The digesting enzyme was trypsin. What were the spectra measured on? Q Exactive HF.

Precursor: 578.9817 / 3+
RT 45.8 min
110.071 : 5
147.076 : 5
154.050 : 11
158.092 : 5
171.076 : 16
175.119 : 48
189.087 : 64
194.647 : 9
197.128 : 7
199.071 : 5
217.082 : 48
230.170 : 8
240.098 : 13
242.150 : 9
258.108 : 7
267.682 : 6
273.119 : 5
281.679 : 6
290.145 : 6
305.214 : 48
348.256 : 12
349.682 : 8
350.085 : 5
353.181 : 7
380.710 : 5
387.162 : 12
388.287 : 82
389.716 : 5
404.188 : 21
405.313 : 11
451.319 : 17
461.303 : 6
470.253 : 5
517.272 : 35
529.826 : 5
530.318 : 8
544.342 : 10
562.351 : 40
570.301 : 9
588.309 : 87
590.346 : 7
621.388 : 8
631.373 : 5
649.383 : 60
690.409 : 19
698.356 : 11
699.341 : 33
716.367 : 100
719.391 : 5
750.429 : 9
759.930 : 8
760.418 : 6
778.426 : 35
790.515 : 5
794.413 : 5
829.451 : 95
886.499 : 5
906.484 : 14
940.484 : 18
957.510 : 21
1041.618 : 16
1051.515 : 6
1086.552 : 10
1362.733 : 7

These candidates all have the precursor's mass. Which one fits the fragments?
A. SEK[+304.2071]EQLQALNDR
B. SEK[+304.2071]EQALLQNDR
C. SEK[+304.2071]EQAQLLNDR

Answer: A
b and y ion matches: 15 for A, 12 for B and 13 for C.

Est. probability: 0.99
Assignments: y6 716.37, y7 829.45, y5 588.31, a2 189.09, b3 649.38, y1 175.12, whole tag 305.21, b2 217.08, int. EK[+304.2071] 562.35, y4 517.27, b4 778.43, y6-NH3 699.34, y8 957.51, y3 404.19, int. K[+304.2071]EQ 690.41, y8-NH3 940.48, b5 906.48, int. EQ-H2O 240.10, y3-NH3 387.16, y6-H2O 698.36, int. EK[+304.2071]-H2O 544.34, y9 1086.55, int. QL 242.15, y5-H2O 570.30, a4 750.43, y6-H2O 2+ 349.68, a3 621.39, y10 2+ 759.93, int. EQ 258.11, b4-H2O 760.42, y2 290.15, b2-H2O 199.07, b4 2+ 389.72, y1-NH3 158.09, y2-NH3 273.12, y8-H2O 2+ 470.25, b4-H2O 2+ 380.71, b3-H2O 631.37